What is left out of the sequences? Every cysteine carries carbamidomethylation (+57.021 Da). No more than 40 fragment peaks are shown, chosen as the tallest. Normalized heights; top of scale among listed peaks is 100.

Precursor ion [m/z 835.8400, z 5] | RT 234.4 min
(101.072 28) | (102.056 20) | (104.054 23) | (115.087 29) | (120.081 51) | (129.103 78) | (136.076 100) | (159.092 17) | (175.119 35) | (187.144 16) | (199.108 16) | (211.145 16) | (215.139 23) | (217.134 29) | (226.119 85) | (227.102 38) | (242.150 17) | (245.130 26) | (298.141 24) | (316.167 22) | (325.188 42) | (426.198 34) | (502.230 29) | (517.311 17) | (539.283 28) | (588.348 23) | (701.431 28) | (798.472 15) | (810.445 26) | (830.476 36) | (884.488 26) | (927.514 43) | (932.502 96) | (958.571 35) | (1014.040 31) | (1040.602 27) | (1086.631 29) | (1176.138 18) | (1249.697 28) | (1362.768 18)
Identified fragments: 175.12 (y1) | 517.31 (y4) | 588.35 (y5) | 701.43 (y6) | 830.48 (y7) | 958.57 (y8) | 1086.63 (y9) | 1249.70 (y10) | 1362.77 (y11) | 810.45 (y14^2) | 932.50 (y16^2) | 1014.04 (y17^2) | 1176.14 (y20^2) | 798.47 (b8) | 927.51 (b9) | 1040.60 (b10) | 129.10 (a2) | 187.14 (TL-CO internal) | 199.11 (PE-CO internal) | 211.15 (LP internal) | 215.14 (TL internal) | 217.13 (PF-CO internal) | 226.12 (PQ internal) | 227.10 (PE internal) | 242.15 (QL internal) | 245.13 (PF internal) | 298.14 (PEA internal) | 316.17 (PFA internal) | 325.19 (PQV internal) | 426.20 (PEAQ internal) | 502.23 (PFAAD internal) | 539.28 (PEAQL internal) | 101.07 (Imm-Q) | 102.06 (Imm-E) | 104.05 (Imm-M) | 120.08 (Imm-F) | 136.08 (Imm-Y)
Proposed sequence: GVAEKTVLELMN(deam)PEAQLPQVYPFAADLYQKELATLQR
ID confidence: 0.50
Could also be: GVAEKTVLELMNPEAQ(deam)LPQVYPFAADLYQKELATLQR (confidence 0.25); GVAEKTVLELMNPEAQLPQVYPFAADLYQKELATLQR picked at isotope +1 (confidence 0.10); something unlisted (confidence 0.15)
Protein: Ras GTPase-activating-like protein IQGAP1 (IQGAP1, P46940)
Organism: Homo sapiens

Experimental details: Sampled organism(s): Homo sapiens. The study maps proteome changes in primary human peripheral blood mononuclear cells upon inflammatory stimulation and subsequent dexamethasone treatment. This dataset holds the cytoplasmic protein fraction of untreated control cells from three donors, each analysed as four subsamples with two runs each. Protease for the digest: trypsin. Fragmented using HCD.